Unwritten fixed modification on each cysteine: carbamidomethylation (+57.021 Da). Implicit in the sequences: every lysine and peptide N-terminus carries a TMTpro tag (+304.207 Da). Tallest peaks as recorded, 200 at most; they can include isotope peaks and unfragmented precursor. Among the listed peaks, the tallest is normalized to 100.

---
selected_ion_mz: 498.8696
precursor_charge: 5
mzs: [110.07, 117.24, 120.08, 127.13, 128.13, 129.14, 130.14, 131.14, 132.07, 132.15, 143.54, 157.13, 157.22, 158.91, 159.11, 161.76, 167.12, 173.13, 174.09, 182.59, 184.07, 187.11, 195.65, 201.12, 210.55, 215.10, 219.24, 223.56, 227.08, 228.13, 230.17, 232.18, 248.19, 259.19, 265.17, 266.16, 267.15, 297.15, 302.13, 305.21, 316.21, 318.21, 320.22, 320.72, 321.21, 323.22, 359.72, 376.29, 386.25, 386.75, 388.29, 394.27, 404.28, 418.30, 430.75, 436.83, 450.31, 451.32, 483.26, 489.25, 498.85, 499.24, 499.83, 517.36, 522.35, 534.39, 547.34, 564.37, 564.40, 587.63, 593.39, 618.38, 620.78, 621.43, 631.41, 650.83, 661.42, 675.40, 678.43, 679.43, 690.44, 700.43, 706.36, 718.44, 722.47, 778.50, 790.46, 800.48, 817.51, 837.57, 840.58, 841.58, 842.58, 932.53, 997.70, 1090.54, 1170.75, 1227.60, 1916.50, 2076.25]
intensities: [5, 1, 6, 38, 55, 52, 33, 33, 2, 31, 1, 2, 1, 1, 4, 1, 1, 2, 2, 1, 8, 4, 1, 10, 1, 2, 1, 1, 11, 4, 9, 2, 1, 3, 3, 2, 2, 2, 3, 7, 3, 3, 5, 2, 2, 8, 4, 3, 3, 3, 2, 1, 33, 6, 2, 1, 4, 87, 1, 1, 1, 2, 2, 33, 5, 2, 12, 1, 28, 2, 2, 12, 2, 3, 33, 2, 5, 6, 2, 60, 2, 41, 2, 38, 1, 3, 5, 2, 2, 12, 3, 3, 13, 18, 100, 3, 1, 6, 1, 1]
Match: IEAINFSLAHDDGQSHK
Match confidence: very strong
PTMs: only the fixed ones | Monoisotopic mass: 2489.3160 Da | Error: -1.7 ppm | Share of listed intensity explained: 39% | Order not fixed by the main ion series: I4-S7, L8-A9, G13-H16
Interpreted peaks:
* 451.32 = y1
* 128.13 = tag reporter
* 129.14 = tag reporter
* 127.13 = tag reporter
* 131.14 = tag reporter
* 130.14 = tag reporter
* 132.15 = tag reporter
* 618.38 = b3
* 547.34 = b2
* 305.21 = intact tag
* 120.08 = immonium F
* 1227.60 = y8
* 418.30 = b1
* 110.07 = immonium H
* 1090.54 = y7
* 706.36 = y10++
* 430.75 = y5++

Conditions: Proteins were subjected to digestion with trypsin. Measurements were performed with Orbitrap Exploris 480 as the instrument. The software merged each recognised isotope cluster into one peak at charge 1.